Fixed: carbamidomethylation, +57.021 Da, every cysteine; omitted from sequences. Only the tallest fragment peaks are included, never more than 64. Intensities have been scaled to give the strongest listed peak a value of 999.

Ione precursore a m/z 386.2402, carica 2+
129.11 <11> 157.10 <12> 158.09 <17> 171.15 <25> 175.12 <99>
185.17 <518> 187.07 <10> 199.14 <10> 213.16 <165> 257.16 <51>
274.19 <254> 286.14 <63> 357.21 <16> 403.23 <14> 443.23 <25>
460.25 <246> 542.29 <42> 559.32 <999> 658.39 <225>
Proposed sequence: IVVGEVR
Confidence: near certain
Alternative assignments: -
Mods: none | Formula: C34H62N10O10 | Calculated mass: 770.4650 Da | Mass error: +1.0 ppm | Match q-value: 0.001 | Source protein: Conjugal transfer protein B (trbB, Q2K2R0) | Measured neutral mass: 770.466 Da
Peak identities:
mz,ion
175.12,y1
274.19,y2
403.23,y3
460.25,y4
559.32,y5
658.39,y6
213.16,b2
158.09,y1-17
257.16,y2-17
443.23,y4-17
542.29,y5-17
185.17,a2
157.10,VG internal
171.15,VV-28 internal
187.07,GE internal
199.14,VV internal
286.14,VGE internal

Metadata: Sample from Rhizobium etli CFN 42. Sample conditions: strain: CFN42; material: free-living cells; setting: free-living culture; time: 6 h growth; medium: minimal medium with ammonium chloride and succinate. Cleavage enzyme: trypsin. Fragmentation by HCD; spectra measured on LTQ.